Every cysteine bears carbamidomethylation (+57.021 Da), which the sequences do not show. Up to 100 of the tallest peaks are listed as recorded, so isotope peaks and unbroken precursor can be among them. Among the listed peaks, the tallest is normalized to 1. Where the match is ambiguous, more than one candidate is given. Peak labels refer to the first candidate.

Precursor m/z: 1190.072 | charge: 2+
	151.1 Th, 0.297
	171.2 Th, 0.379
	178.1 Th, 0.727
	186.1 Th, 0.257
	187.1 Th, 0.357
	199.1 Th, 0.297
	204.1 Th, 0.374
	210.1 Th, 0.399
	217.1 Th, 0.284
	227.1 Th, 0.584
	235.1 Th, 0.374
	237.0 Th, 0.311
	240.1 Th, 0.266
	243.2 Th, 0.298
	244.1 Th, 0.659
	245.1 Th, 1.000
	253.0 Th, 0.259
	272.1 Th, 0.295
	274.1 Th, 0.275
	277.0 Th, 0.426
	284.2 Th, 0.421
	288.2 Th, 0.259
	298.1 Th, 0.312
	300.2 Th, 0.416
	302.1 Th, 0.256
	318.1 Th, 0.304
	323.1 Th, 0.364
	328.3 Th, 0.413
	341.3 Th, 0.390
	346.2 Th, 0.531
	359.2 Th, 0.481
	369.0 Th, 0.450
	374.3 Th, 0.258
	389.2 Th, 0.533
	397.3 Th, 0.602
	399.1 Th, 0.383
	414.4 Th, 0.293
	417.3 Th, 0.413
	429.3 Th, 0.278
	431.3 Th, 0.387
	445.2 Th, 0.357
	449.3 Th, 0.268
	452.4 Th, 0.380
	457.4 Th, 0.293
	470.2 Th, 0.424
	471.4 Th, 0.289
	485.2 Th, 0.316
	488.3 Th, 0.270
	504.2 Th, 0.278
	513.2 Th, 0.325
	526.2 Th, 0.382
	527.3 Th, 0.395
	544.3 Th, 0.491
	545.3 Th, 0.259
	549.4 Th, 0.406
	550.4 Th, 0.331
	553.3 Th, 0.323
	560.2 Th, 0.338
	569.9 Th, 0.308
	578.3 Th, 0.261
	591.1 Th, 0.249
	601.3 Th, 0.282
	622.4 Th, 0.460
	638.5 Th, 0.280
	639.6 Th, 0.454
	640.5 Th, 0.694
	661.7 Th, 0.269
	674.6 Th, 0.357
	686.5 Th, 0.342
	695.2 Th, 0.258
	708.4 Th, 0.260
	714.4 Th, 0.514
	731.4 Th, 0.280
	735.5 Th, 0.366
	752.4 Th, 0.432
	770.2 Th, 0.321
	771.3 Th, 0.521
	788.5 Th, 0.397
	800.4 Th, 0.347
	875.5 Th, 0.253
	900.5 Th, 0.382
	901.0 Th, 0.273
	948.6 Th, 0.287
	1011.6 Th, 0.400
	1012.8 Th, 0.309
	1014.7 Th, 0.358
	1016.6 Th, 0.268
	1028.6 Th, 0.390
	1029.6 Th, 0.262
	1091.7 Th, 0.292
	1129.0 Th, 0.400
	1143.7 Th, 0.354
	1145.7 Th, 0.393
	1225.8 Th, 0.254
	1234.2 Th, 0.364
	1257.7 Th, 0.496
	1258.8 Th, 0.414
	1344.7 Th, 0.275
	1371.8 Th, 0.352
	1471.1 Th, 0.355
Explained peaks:
ion	m/z
b2-NH3	227.1
b2	244.1
b3-H2O	323.1
b3	341.3
b4	470.2
b5	527.3
b6-H2O	622.4
b6	640.5
b8	900.5
b9	1028.6
b9 isotope	1029.6
b10	1143.7
b11	1257.7
b11 isotope	1258.8
Potential peptides:
1. KDPEGLFLQDNIVAEFSVDEN | 98%
Modifications: none
Molecular formula: C105H159N25O38
Explained intensity: 17%
Bond coverage: 9 of 20
Observed mass: 2378.129 Da
Specificity: one end was not made by the enzyme

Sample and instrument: The peptides come from proteins digested with trypsin. Fragmentation type: HCD. Fragment m/z values are accurate only to about 0.5.